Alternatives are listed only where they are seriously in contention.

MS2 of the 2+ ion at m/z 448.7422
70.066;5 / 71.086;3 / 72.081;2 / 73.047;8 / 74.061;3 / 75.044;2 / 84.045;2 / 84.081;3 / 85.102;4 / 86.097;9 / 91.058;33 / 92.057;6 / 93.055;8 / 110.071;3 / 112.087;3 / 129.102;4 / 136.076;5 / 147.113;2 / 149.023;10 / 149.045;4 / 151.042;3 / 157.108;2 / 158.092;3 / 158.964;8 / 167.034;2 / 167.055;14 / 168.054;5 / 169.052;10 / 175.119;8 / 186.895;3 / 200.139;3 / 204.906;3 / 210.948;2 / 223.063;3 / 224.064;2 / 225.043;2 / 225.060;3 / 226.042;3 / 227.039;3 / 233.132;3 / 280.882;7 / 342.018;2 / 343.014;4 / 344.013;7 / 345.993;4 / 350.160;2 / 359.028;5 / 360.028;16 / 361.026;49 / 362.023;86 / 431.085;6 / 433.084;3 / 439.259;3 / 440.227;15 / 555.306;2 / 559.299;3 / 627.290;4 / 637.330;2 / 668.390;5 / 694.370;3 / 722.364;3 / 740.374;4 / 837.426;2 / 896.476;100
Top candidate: RIMASYR, 90%
Modifications: none | Chemical formula: C38H65N13O10S | Backbone bonds with an ion: 4 of 6 | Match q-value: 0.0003 | Protein: Archaeal A1A0-type ATP synthase, subunit C (atpC, A0A060HTY0) | Protein positions: 299-305 | Protein's organism: Nitrososphaera viennensis | Observed mass: 895.470 Da
Marked peaks:
- 86.097: imm(L/I)
- 112.087: imm(R-NH3)
- 136.076: imm(Y)
- 157.108: y1-H2O
- 158.092: y1-NH3
- 175.119: y1
- 440.227: precursor-NH3++
- 559.299: b5
- 627.290: y5
- 694.370: a6
- 722.364: b6
- 740.374: y6
- 896.476: precursor

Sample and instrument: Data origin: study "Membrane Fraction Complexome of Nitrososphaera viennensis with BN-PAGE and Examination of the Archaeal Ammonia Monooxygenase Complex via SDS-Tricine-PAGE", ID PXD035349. The sample was sourced from Nitrososphaera viennensis EN76. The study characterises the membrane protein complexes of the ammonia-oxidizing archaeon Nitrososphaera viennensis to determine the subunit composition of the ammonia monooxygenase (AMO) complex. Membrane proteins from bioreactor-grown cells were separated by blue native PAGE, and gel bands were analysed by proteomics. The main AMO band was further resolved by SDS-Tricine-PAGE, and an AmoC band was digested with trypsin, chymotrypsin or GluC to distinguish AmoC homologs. Sample details: strain: EN76; material: membrane fraction; medium: freshwater medium with ammonium chloride and pyruvate; setting: continuous bioreactor culture; extract: n-dodecyl-beta-D-maltoside solubilised membrane proteins, gel bands. Proteolytic enzyme: trypsin. Spectra from Q Exactive HF. Note that fragments of known charge are reported as if singly charged.